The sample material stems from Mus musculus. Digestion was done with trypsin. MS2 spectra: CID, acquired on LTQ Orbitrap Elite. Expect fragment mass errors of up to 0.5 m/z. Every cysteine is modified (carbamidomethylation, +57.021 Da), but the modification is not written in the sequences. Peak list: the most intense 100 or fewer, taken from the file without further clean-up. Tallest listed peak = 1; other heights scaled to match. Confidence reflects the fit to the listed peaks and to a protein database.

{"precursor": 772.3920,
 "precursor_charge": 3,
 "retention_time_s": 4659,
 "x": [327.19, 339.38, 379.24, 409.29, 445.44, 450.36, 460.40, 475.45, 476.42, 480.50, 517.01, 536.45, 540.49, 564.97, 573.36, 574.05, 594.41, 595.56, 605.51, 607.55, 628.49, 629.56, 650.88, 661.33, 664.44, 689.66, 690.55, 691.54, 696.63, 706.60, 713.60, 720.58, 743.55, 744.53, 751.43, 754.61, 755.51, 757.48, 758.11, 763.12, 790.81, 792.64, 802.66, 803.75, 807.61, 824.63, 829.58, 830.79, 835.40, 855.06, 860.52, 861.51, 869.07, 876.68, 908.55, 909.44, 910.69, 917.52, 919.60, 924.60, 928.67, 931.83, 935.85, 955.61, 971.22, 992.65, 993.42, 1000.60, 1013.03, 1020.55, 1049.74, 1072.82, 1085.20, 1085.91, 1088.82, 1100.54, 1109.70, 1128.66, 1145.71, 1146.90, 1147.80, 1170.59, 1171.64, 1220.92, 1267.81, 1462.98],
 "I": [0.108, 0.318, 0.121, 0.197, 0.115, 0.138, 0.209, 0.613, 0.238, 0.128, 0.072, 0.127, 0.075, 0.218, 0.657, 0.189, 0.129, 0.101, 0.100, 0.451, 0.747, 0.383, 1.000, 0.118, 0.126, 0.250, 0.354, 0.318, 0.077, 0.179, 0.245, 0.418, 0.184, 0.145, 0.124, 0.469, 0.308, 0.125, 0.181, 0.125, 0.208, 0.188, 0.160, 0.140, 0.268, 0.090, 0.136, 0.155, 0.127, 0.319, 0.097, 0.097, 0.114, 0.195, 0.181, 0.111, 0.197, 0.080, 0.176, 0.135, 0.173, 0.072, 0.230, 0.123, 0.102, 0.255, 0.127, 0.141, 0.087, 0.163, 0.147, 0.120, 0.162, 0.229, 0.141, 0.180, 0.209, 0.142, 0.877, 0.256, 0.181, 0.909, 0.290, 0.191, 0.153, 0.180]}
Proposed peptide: VFGAHQACEVAPLQSIFQGQK - 0.99
PTMs: only the fixed ones
Chemical formula: C103H159N29O30S
Precursor mass error: +0.6 ppm
Share of listed intensity explained: 30%
Cleavages seen: 10 of 20
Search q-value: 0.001
Neutral mass: 2314.154 Da
Residues whose order the peaks leave open: V1-A4, H5-E9, V10-A11, L13-Q14, G19-Q20
Identified fragments: 460.40 -> y4; 573.36 -> y10 2+; 607.55 -> y5; 720.58 -> y6; 807.61 -> y7; 855.06 -> b16 2+; 917.52 -> y8-H2O; 928.67 -> b17 2+; 971.22 -> y17 2+; 992.65 -> b18 2+; 1000.60 -> b9; 1085.20 -> b20 2+; 1145.71 -> y10; 1146.90 -> y10 13C; 1170.59 -> b11; 1171.64 -> b11 13C; 1267.81 -> b12